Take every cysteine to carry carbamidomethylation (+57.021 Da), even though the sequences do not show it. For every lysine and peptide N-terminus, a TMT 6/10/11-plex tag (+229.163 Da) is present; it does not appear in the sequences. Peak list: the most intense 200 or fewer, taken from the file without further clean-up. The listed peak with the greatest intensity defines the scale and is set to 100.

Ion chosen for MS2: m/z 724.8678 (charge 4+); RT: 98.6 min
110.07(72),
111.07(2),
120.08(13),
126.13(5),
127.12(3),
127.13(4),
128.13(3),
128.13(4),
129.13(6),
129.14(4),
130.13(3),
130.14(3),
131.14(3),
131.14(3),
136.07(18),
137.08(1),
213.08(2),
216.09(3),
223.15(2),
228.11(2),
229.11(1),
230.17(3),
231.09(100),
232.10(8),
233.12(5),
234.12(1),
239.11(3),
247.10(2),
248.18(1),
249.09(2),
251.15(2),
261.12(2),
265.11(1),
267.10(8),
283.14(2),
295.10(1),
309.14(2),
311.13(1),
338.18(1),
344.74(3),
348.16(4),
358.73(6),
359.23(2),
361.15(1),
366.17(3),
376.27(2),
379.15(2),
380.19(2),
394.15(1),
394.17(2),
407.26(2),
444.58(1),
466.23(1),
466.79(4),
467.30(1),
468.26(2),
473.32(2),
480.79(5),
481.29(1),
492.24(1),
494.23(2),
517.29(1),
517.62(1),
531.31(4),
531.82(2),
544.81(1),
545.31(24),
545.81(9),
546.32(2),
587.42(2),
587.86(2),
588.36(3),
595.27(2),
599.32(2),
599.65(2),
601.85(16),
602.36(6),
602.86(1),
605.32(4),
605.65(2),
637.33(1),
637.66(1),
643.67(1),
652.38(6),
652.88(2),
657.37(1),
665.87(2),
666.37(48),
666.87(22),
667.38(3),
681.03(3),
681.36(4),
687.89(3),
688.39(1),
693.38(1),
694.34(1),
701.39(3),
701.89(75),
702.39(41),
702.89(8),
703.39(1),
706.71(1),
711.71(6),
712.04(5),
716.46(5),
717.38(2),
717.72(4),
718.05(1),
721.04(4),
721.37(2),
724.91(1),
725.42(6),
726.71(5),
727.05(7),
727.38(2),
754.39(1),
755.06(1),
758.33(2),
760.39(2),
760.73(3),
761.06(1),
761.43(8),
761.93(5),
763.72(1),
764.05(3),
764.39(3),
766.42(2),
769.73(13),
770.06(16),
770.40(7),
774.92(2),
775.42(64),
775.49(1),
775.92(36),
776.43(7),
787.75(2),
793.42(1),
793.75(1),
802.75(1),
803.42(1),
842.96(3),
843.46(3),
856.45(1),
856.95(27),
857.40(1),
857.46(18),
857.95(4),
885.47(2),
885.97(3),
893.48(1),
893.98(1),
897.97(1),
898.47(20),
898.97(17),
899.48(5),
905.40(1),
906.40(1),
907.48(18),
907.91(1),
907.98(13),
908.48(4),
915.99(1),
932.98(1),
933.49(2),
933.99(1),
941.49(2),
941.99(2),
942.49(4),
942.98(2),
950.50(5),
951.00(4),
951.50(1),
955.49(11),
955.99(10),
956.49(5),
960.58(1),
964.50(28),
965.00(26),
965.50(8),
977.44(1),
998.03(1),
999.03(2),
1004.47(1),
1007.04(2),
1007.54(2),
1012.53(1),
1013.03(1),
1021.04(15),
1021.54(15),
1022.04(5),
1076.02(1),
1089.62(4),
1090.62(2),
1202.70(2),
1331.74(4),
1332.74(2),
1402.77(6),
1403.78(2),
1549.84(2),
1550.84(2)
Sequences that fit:
  KEPFELEAFYTNLHEVPYPD (99%)
Calculated mass: 2895.4737 Da
Error: -10.9 ppm
Share of listed intensity explained: 84%
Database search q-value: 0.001
From protein: Heat shock 70 kDa protein 4L (Hspa4l, P48722)
Position in protein: 437-456
Species: Mus musculus
Termini: one end was not made by the enzyme
Stretches of unproven order: P19-D20
Assignments:
  110.07 imm(H)
  111.07 imm(H) iso1
  120.08 imm(F)
  126.13 tag reporter
  127.12 tag reporter
  127.13 tag reporter
  128.13 tag reporter
  128.13 tag reporter
  129.13 tag reporter
  129.14 tag reporter
  130.13 tag reporter
  130.14 tag reporter
  131.14 tag reporter
  131.14 tag reporter
  136.07 imm(Y)
  137.08 imm(Y) iso1
  213.08 y2-H2O
  216.09 internal TN
  223.15 internal LH-CO
  229.11 internal EV
  230.17 tag ion
  231.09 y2
  232.10 y2 iso1
  233.12 internal PY-CO
  239.11 internal HE-CO
  247.10 internal YT-H2O
  249.09 internal HE-H2O
  251.15 internal LH
  261.12 internal PY
  265.11 internal YT
  267.10 internal HE
  283.14 internal FY-CO
  311.13 internal FY
  348.16 internal HEV-H2O
  358.73 b2++
  359.23 b2++ iso1
  361.15 internal YTN-H2O
  366.17 internal HEV
  379.15 internal YTN
  380.19 internal LHE
  394.15 y3
  407.26 b3++
  466.23 internal TNLH
  480.79 b4++
  481.29 b4++ iso1
  492.24 internal YTNL
  494.23 internal NLHE
  545.31 b5++
  545.81 b5++ iso1
  546.32 b5++ iso2
  587.42 b1
  601.85 b6++
  602.36 b6++ iso1
  602.86 b6++ iso2
  657.37 b7-H2O++
  666.37 b7++
  666.87 b7++ iso1
  667.38 b7++ iso2
  693.38 b8-NH3++
  701.89 b8++
  702.39 b8++ iso1
  702.89 b8++ iso2
  703.39 b8++ iso3
  716.46 b2
  726.71 b14+++
  727.05 b14+++ iso1
  727.38 b14+++ iso2
  766.42 b9-H2O++
  769.73 b15+++
  770.06 b15+++ iso1
  770.40 b15+++ iso2
  775.42 b9++
  775.92 b9++ iso1
  776.43 b9++ iso2
  802.75 b16+++
  856.95 b10++
  857.46 b10++ iso1
  857.95 b10++ iso2
  898.47 b11-H2O++
  898.97 b11-H2O++ iso1
  899.48 b11-H2O++ iso2
  907.48 b11++
  907.98 b11++ iso1
  908.48 b11++ iso2
  955.49 b12-H2O++
  955.99 b12-H2O++ iso1
  956.49 b12-H2O++ iso2
  960.58 b4
  964.50 b12++
  965.00 b12++ iso1
  965.50 b12++ iso2
  1012.53 b13-NH3++
  1013.03 b13-NH3++ iso1
  1021.04 b13++
  1021.54 b13++ iso1
  1022.04 b13++ iso2
  1089.62 b5
  1090.62 b5 iso1
  1202.70 b6
  1331.74 b7
  1332.74 b7 iso1
  1402.77 b8
  1403.78 b8 iso1
  1549.84 b9
  1550.84 b9 iso1

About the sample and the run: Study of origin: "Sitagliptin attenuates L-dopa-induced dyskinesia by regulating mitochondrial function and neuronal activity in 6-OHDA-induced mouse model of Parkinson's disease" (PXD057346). The biological source of the sample is Mus musculus. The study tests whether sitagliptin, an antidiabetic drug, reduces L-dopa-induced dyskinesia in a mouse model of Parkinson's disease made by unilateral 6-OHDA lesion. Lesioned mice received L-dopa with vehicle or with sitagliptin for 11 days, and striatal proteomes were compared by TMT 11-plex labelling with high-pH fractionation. Sample details: run type: fraction series; material: striatum; mixed conditions: vehicle + L-dopa and sitagliptin + L-dopa; fraction: fraction 03. Enzyme used for proteolysis: trypsin. Acquired on Orbitrap Exploris 240 with HCD.